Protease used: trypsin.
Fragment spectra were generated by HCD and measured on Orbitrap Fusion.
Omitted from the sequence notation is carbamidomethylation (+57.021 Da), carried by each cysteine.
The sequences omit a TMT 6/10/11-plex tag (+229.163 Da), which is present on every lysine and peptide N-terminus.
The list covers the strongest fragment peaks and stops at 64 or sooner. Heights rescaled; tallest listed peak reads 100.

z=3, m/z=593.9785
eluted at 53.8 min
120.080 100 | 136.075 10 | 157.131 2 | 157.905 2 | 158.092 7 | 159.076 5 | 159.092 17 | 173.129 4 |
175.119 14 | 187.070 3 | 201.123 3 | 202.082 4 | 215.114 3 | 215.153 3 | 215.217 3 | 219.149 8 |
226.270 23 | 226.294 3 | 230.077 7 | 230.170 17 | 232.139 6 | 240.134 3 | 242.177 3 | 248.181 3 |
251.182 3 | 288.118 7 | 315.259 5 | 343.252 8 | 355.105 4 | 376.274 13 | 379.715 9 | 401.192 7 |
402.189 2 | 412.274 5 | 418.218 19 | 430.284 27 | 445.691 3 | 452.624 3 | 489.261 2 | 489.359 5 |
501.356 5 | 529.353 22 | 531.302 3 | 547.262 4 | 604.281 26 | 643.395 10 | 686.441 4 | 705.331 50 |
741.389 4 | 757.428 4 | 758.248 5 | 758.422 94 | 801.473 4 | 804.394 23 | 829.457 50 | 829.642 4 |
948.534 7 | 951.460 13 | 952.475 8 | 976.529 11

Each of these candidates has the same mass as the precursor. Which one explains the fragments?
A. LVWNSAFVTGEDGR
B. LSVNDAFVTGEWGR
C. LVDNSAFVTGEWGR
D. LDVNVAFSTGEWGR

B fits best. Compare the matched b and y ions: 4 for A, 15 for B, 12 for C and 7 for D.

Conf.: firm, 99%
Marked peaks:
- 120.080: F immonium
- 758.422: b5
- 705.331: y6
- 829.457: b6
- 430.284: b2
- 604.281: y5
- 804.394: y7
- 529.353: b3
- 418.218: y3
- 159.092: W immonium
- 230.170: intact tag
- 175.119: y1
- 951.460: y8
- 976.529: b7
- 643.395: b4
- 343.252: b1
- 230.077: internal ND
- 948.534: a7
- 288.118: internal TGE
- 158.092: y1-17
- 401.192: y3-17
- 232.139: y2
- 412.274: b2-18
- 315.259: a1
- 501.356: a3
- 159.076: internal TG
- 202.082: internal ND-28
- 173.129: internal VT-28
- 741.389: b5-17
- 547.262: y4
- 201.123: internal VT
- 215.114: y2-17
- 187.070: internal DA